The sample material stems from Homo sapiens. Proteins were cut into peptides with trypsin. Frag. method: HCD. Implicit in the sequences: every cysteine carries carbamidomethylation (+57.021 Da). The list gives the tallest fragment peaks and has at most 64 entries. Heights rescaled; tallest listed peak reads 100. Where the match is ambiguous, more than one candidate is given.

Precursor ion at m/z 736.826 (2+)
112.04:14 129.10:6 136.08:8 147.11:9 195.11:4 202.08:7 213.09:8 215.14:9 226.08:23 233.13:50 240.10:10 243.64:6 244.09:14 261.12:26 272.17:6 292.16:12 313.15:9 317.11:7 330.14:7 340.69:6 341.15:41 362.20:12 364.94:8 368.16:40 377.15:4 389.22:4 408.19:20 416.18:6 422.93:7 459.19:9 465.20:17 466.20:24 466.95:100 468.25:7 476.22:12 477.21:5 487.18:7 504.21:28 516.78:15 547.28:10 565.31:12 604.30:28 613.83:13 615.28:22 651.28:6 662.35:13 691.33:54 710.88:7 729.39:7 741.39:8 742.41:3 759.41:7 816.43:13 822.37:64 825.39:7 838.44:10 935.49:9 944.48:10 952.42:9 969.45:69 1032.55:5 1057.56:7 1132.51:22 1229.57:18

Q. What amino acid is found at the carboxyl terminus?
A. K, lysine.

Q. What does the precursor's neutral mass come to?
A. That works out to 1471.637 Da: (m/z − 1.00728) × 2.

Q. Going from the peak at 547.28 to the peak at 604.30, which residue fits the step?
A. A gap of 57.02 fits glycine (G), residue mass 57.02.

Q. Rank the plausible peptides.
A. (ac)-SNPYFMSGANSQK, almost certain, 99%

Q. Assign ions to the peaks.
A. y1-H2O 129.10, imm. Y 136.08, y1 147.11, int NS 202.08, b2-H2O 226.08, int PY-CO 233.13, b2 244.09, int PY 261.12, a3 313.15, int NSQ 330.14, b3 341.15, y3 362.20, int PYF 408.19, y9-H2O++ 476.22, b4-NH3 487.18, b4 504.21, y5 547.28, y6 604.30, y11++ 615.28, b5 651.28, y7 691.33, y8 822.37, y9-NH3 952.42, y9 969.45, y10 1132.51, y11 1229.57

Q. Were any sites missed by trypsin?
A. No site was missed.

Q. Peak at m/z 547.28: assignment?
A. Identity of m/z 547.28: y5 - the last 5 residues (ANSQK), charge 1+.

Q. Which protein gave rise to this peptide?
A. Solute carrier family 15 member 1 (SLC15A1, P46059), residues 694 to 706.